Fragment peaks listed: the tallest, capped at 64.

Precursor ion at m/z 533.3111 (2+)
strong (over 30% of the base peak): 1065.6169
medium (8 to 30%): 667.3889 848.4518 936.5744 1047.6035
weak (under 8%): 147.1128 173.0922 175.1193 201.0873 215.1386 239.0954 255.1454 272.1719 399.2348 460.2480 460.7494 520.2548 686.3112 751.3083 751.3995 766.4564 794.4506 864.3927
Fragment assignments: {"y1 +R": 175.1193, "y2 +P": 272.1719, "y6": 667.3889, "y8 +LR": 936.5744, "b3 +ELR": 399.2348, "b7": 794.4506, "y2-NH3": 255.1454, "a2": 215.1386, "a7": 766.4564, "precursor": 1065.6169}
Peptide call: ELRPQGLPR (high, 99%)
Mods: none; Matched intensity: 76%; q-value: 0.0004; Neutral mass: 1064.608 Da

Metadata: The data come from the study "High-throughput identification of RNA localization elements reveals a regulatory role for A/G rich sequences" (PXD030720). Species: Mus musculus. Desthiobiotinylated in vitro transcribed RNA probes on streptavidin beads incubated with differentiated CAD or N2a cell lysate; eluates TCA-precipitated, microwave-assisted trypsin digestion; nanoAcquity UPLC with Q Exactive, HCD; MaxQuant label-free. Conditions of this sample: material: RNA pull-down eluate from differentiated neuronal cell lysate; extract: desthiobiotinylated RNA affinity purification. The sample was digested using trypsin. MS used: Q Exactive HF. Where isotope peaks gave a fragment's charge, it was converted to its singly charged m/z.